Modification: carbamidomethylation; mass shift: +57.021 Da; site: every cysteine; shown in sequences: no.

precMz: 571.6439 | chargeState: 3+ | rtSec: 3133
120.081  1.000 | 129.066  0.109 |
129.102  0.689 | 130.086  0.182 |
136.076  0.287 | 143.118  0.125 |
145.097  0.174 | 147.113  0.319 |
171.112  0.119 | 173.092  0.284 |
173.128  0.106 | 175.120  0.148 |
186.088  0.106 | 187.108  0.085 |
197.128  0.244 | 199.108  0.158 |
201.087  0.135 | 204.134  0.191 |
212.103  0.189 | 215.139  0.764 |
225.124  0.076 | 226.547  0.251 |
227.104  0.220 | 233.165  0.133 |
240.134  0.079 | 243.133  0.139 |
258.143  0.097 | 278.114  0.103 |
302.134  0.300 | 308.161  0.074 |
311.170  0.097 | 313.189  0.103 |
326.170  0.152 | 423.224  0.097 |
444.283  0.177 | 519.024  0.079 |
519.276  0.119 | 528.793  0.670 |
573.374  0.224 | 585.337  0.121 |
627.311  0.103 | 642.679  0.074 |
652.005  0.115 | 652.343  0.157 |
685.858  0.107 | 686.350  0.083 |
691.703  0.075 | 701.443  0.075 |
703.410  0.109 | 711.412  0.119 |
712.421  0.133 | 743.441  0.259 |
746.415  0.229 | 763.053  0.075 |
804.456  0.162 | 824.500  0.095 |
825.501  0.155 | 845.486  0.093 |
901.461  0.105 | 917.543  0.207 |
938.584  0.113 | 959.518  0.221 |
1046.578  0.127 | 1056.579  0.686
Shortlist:
  EITAEIPNVSKENLR, 99%
Calculated mass: 1711.9105 Da | Bonds covered: 7 of 14 | Source protein: DNA-directed RNA polymerase subunit beta (rpoB, H9UF09) | Location: 816-830 | Taxon: Fervidobacterium pennivorans | Neutral mass: 1711.910 Da | Order not shown by the fragments: E1-I2, T3-E5, S10-L14
Ions assigned: 175.120 -> y1, 215.139 -> a2, 225.124 -> b2-H2O, 243.133 -> b2, 302.134 -> TAE internal, 311.170 -> PNV internal, 326.170 -> b3-H2O, 528.793 -> y9++, 585.337 -> y10++, 746.415 -> y6, 845.486 -> y7, 959.518 -> y8, 1056.579 -> y9

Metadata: Taxonomy: Fervidobacterium pennivorans DSM 9078. Experimental condition: strain: DSM 9078; genome: CP003260. The protease used was trypsin. Spectra from Orbitrap Exploris 480.